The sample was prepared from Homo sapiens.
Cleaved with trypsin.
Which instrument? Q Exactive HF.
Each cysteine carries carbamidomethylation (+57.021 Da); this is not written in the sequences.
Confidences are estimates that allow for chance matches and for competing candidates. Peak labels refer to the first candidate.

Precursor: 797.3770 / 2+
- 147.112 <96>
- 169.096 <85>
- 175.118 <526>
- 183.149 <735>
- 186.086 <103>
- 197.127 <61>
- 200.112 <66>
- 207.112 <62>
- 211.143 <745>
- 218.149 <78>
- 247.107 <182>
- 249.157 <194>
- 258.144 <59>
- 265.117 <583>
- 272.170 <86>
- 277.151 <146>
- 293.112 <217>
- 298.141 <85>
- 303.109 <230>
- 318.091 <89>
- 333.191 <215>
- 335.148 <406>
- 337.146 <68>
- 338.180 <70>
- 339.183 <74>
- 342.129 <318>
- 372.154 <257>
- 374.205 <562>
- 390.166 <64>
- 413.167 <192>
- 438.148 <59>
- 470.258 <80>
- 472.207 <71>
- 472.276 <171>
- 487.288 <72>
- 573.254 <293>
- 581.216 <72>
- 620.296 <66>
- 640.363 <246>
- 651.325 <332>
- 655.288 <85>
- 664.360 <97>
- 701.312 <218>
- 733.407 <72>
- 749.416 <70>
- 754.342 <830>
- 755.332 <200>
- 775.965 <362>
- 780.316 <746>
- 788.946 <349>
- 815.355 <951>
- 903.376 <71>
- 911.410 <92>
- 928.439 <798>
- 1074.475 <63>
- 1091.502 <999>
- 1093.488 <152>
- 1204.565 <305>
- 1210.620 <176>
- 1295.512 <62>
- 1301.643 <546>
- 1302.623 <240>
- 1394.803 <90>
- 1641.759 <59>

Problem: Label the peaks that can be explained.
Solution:
175.12 y_1 +R
472.21 y_3 +CH
573.25 y_4 +T
701.31 y_5 +Q
815.36 y_6 +N
928.44 y_7 +I
1091.50 y_8 +Y
1301.64 y_10 +PL
651.33 y_10^2
293.11 b_2 +EY
390.17 b_3 +P
911.41 y_7-NH3
1074.48 y_8-NH3
372.15 b_3-H2O
265.12 a_2
183.15 int(PL-CO)
211.14 int(PL)
249.16 int(LY-CO)
277.15 int(LY)
374.21 int(YPL)
487.29 int(PLYI)

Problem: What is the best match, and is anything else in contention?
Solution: EYPLYINQTCHR (0.99)

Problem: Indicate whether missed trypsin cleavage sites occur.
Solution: No missed sites.

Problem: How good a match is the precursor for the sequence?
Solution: The theoretical value, m/z 797.3776, yields a relative error of -0.7 ppm.